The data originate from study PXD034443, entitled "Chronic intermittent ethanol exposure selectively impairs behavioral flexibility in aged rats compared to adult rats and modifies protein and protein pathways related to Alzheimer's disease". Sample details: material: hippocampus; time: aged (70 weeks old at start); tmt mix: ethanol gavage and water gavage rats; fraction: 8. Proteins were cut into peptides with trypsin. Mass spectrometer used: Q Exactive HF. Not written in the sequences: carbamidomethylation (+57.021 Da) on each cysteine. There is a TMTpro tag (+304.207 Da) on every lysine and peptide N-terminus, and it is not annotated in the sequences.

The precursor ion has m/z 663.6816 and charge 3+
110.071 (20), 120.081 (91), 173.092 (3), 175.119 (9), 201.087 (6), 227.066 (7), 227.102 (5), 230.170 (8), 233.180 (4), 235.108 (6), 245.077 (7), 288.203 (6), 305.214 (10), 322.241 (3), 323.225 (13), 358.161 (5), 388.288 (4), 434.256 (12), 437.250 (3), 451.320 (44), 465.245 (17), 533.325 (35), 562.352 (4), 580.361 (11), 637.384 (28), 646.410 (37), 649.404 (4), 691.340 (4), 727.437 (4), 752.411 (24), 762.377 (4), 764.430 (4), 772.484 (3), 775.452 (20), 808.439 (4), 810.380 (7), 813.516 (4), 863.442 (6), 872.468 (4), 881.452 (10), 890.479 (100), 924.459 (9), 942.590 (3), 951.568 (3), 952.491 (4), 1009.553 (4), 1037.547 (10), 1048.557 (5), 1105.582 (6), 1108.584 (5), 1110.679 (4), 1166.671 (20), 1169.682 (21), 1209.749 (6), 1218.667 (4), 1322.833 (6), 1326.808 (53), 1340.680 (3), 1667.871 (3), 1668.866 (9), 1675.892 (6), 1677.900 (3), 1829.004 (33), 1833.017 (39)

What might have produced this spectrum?
EVLEDFAEDGEK
Assignment confidence: confident, 99%

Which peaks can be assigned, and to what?
120.081 immonium F, 173.092 AE-CO internal, 201.087 AE internal, 227.066 ED-H2O internal, 245.077 ED internal, 305.214 intact tag, 358.161 LED internal, 434.256 b1, 451.320 y1, 533.325 b2, 562.352 y2-H2O, 580.361 y2, 637.384 y3, 646.410 b3, 752.411 y4, 775.452 b4, 863.442 y5-H2O, 872.468 b5-H2O, 881.452 y5, 890.479 b5, 952.491 y6, 1009.553 a6, 1037.547 b6, 1108.584 b7

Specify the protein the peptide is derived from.
Dynamin-like GTPase OPA1, mitochondrial (Opa1, Q2TA68), residues 912 to 923.

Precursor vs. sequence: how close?
With a calculated m/z of 663.6818, the error comes to -0.3 ppm.